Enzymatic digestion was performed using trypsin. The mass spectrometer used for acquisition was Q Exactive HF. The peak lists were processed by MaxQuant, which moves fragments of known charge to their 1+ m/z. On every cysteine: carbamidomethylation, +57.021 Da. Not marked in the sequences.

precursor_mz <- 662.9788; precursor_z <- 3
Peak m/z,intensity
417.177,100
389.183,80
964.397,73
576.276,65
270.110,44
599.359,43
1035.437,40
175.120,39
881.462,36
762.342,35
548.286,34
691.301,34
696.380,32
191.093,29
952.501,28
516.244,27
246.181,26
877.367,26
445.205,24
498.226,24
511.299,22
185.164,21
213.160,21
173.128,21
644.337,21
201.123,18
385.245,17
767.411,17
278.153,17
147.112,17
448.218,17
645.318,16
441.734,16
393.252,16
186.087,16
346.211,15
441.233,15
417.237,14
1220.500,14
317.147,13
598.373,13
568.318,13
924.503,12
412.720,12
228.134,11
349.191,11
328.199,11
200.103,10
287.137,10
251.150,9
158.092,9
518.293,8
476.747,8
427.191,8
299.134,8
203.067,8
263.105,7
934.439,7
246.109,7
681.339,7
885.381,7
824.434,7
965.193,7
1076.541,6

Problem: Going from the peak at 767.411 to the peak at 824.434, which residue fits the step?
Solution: The residue mass of glycine (G) is 57.021, which matches the gap of 57.023.

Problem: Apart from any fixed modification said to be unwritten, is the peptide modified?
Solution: No, nothing to report.

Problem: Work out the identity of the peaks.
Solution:
ion	m/z
y1	175.120
y4	448.218
y6	576.276
y7	691.301
y8	762.342
y9	877.367
y10	964.397
y11	1035.437
y14	1220.500
b5	511.299
b6	568.318
b7	696.380
b8	767.411
b9	824.434
b9 2+	412.720
b10	881.462
b10 2+	441.233
b11	952.501
b11 2+	476.747
y1-NH3	158.092
y2-NH3	287.137
a11	924.503
int(AGG)	186.087
int(GAA)	200.103
b10 2+ 13C	441.734

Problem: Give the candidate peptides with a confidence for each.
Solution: RTPGVGQAGGAASDADGAGSER, 99%

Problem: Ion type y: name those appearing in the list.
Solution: y1, y4, y6, y7, y8, y9, y10, y11 and y14.

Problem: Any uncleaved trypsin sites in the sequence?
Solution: 1 missed, following R1.

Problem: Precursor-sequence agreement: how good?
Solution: Theoretical m/z 662.9790; mass error -0.3 ppm.

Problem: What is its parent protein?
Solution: ARB-07466-like C-terminal domain-containing protein (SRIMR7_13840, A0ABY3YYW1), residues 260 to 281.